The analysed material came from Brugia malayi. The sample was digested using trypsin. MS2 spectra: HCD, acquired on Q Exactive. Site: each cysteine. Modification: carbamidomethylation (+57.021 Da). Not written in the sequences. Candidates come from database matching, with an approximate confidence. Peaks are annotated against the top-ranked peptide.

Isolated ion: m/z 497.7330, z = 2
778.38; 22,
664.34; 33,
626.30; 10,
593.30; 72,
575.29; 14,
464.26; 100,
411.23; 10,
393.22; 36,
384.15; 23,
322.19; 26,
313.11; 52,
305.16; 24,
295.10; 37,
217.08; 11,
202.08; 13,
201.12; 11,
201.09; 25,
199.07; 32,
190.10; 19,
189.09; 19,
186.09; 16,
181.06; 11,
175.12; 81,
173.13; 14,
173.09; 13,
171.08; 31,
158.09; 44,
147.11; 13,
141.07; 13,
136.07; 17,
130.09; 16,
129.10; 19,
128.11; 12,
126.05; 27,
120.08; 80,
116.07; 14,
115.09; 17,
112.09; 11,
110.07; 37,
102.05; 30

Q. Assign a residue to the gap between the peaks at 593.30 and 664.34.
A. Observed 71.04, residue mass 71.04, matched to alanine (A).

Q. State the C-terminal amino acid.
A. R, arginine.

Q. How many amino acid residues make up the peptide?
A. Its length is 9 residues.

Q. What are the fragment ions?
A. 175.12 [y1]; 322.19 [y2]; 393.22 [y3]; 464.26 [y4]; 593.30 [y5]; 664.34 [y6]; 778.38 [y7]; 217.08 [b2]; 158.09 [y1-17]; 305.16 [y2-17]; 575.29 [y5-18]; 199.07 [b2-18]; 313.11 [b3-18]; 384.15 [b4-18]; 102.05 [a1]; 189.09 [a2]; 173.09 [internal-AE-28]; 186.09 [internal-NA]; 201.09 [internal-AE]; 202.08 [internal-SN]; 112.09 [imm(R-17)]; 120.08 [imm(F)]

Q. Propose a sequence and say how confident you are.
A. ESNAEAAFR (prob. 0.99)

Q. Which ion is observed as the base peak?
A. m/z 464.26, ion y4, the last 4 residues (AAFR), charge 1+.

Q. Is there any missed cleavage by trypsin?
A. Count: 0.

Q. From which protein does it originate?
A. Bm1689 (bma-casy-1, A0A0H5S2W3), residues 435 to 443 (not unique: other genes encoding it, 1).